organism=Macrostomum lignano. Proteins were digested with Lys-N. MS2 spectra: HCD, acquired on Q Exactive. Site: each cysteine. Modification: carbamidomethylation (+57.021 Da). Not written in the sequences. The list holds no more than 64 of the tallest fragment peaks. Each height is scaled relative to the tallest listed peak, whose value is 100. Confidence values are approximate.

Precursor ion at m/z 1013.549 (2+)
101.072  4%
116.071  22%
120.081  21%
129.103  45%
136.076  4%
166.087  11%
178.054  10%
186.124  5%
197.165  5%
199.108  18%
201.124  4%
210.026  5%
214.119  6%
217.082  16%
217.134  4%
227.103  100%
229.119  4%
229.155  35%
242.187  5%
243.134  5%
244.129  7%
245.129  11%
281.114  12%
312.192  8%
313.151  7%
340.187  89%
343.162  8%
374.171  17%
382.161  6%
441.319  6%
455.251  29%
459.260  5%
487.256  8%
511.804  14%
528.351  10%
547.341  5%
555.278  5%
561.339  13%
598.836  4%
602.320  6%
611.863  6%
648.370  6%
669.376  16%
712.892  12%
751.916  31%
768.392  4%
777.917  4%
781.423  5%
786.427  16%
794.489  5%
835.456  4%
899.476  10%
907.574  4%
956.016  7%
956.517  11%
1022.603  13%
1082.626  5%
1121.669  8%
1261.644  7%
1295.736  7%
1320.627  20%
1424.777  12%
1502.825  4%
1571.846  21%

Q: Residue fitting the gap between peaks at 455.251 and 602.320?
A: Here the gap is 147.069, a match for phenylalanine (F) with its residue mass of 147.068.

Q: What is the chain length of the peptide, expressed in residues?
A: A total of 18 residues.

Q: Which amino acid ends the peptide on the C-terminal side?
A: P, proline.

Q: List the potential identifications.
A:
- KKALSPSQLENVEFPELP (prob. 0.99)

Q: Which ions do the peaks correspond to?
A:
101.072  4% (immonium Q)
116.071  22% (y1)
120.081  21% (immonium F)
129.103  45% (unassigned)
136.076  4% (unassigned)
166.087  11% (unassigned)
178.054  10% (unassigned)
186.124  5% (unassigned)
197.165  5% (unassigned)
199.108  18% (unassigned)
201.124  4% (unassigned)
210.026  5% (unassigned)
214.119  6% (unassigned)
217.082  16% (unassigned)
217.134  4% (unassigned)
227.103  100% (unassigned)
229.119  4% (unassigned)
229.155  35% (y2)
242.187  5% (unassigned)
243.134  5% (unassigned)
244.129  7% (unassigned)
245.129  11% (unassigned)
281.114  12% (unassigned)
312.192  8% (unassigned)
313.151  7% (internal PSQ)
340.187  89% (y3-H2O)
343.162  8% (internal ENV)
374.171  17% (internal EFP)
382.161  6% (unassigned)
441.319  6% (b4)
455.251  29% (y4)
459.260  5% (unassigned)
487.256  8% (internal FPEL)
511.804  14% (unassigned)
528.351  10% (b5)
547.341  5% (unassigned)
555.278  5% (internal PSQLE)
561.339  13% (unassigned)
598.836  4% (b11 2+)
602.320  6% (y5)
611.863  6% (unassigned)
648.370  6% (b12 2+)
669.376  16% (unassigned)
712.892  12% (b13 2+)
751.916  31% (unassigned)
768.392  4% (unassigned)
777.917  4% (b14-NH3 2+)
781.423  5% (unassigned)
786.427  16% (b14 2+)
794.489  5% (unassigned)
835.456  4% (unassigned)
899.476  10% (b16 2+)
907.574  4% (unassigned)
956.016  7% (b17 2+)
956.517  11% (b17 2+ isotope)
1022.603  13% (unassigned)
1082.626  5% (b10)
1121.669  8% (unassigned)
1261.644  7% (unassigned)
1295.736  7% (b12)
1320.627  20% (unassigned)
1424.777  12% (b13)
1502.825  4% (unassigned)
1571.846  21% (b14)